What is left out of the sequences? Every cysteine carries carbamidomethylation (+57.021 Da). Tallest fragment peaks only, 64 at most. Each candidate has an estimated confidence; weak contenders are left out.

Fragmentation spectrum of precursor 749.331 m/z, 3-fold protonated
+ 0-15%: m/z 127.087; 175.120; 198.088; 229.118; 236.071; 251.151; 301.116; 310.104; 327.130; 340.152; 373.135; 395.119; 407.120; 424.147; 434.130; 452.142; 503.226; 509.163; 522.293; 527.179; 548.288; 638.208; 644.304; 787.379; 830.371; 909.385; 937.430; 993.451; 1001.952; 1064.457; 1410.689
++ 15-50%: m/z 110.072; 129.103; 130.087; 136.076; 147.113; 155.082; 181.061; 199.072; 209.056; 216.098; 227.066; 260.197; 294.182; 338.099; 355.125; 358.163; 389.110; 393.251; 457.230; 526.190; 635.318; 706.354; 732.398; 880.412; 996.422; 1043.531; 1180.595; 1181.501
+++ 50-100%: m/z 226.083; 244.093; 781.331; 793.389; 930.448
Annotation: {"147.113": "y1", "260.197": "y2", "548.288": "y4", "635.318": "y5", "706.354": "y6", "793.389": "y7", "930.448": "y8", "1043.531": "y9", "1180.595": "y10", "1410.689": "y12", "787.379": "y13 2+", "880.412": "y15 2+", "937.430": "y16 2+", "1001.952": "y17 2+", "244.093": "b2", "373.135": "b3", "129.103": "y1-H2O", "130.087": "y1-NH3", "226.083": "b2-H2O", "227.066": "b2-NH3", "355.125": "b3-H2O", "526.190": "b5-H2O", "527.179": "b5-NH3", "216.098": "a2", "251.151": "int. HL", "301.116": "int. ENG", "110.072": "imm(H)", "136.076": "imm(Y)"}
Possible peptides:
- ENENGEYTEHLHSASCQIK, 0.85
- anything else, 0.15
Modified residues: only the fixed ones; Formula: C92H140N28O36S; Calculated monoisotopic mass: 2244.9706 Da; Bond coverage: 14 of 18; Residues the ladder does not order: E1-N2, G5-E6, T8-E9, C16-Q17

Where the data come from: The sample derives from Homo sapiens. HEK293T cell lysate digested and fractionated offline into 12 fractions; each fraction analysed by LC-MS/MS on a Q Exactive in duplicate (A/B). Conditions of this sample: strain: HEK293T; material: cells; method: Q Exactive, data-dependent MS/MS. Protease used: trypsin. The fragmentation method was HCD.